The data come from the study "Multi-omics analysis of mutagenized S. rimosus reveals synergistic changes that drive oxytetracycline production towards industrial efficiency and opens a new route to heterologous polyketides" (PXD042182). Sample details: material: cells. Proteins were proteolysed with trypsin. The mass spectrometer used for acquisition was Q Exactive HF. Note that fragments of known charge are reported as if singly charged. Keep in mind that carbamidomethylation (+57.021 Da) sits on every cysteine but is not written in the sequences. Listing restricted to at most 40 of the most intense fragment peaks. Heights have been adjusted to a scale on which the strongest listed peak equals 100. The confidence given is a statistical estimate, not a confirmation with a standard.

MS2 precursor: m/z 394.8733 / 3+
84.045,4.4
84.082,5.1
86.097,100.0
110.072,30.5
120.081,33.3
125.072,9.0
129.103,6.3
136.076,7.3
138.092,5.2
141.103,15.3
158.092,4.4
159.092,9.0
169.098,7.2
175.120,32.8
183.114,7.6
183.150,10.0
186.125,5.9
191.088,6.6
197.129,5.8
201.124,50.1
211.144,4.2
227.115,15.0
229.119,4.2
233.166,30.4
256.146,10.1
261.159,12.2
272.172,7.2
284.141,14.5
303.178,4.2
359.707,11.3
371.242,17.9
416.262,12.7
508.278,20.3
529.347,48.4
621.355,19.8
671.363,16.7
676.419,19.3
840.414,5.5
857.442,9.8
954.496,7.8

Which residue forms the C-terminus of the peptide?
The residue is arginine (R).

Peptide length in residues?
Residue count: 9.

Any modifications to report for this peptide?
No modifications to list.

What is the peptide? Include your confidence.
DLPWYHPVR, probability 99%

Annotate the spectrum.
Imm-L/I at 86.097 | Imm-H at 110.072 | Imm-Y at 136.076 | y1-17 at 158.092 | Imm-W at 159.092 | y1 at 175.120 | internal LP-28 at 183.150 | y3(2+) at 186.125 | internal PV at 197.129 | a2 at 201.124 | internal LP at 211.144 | b2 at 229.119 | internal PW-28 at 256.146 | internal PW at 284.141 | y3 at 371.242 | y5 at 671.363 | y6-17 at 840.414 | y6 at 857.442 | y7 at 954.496

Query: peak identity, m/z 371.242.
Peak m/z 371.242 -> y3: the last 3 residues (PVR), charge 1+.

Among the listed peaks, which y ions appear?
y1, y3, y5, y6 and y7.